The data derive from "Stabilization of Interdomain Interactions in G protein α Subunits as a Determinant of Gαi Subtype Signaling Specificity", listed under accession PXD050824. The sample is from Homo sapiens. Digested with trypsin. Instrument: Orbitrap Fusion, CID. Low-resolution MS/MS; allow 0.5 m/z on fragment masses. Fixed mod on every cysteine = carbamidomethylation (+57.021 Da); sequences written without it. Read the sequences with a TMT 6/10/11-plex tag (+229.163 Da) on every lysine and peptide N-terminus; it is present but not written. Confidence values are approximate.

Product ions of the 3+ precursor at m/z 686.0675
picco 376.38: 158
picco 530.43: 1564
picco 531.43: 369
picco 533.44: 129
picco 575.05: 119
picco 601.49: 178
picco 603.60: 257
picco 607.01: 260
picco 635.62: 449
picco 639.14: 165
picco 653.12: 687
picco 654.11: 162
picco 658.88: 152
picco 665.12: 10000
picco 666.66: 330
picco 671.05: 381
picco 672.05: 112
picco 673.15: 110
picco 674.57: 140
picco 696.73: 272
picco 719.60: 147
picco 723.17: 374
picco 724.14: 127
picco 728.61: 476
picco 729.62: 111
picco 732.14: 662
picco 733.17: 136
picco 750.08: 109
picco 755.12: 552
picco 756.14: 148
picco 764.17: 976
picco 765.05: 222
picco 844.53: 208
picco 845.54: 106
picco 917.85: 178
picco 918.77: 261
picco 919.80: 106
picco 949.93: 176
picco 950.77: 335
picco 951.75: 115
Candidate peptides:
1) FKM[+15.9949]PSFGVSAPGK: 99%
Modifications: oxidation on M3
Calculated mass: 2055.1796 Da
Share of listed intensity explained: 26%
Bond coverage: 4 of 12
Taxon: Homo sapiens
Measured neutral mass: 2055.181 Da
Residues the ladder does not order: F1-F6, V8-S9, P11-K13
Marked peaks: y3 = 530.43 | y7 = 844.53 | b6++ = 607.01 | b7++ = 635.62 | b9++ = 728.61 | b10++ = 764.17 | y11-H2O++ = 653.12 | b10-H2O++ = 755.12 | y3 M+1 = 531.43 | y7 M+1 = 845.54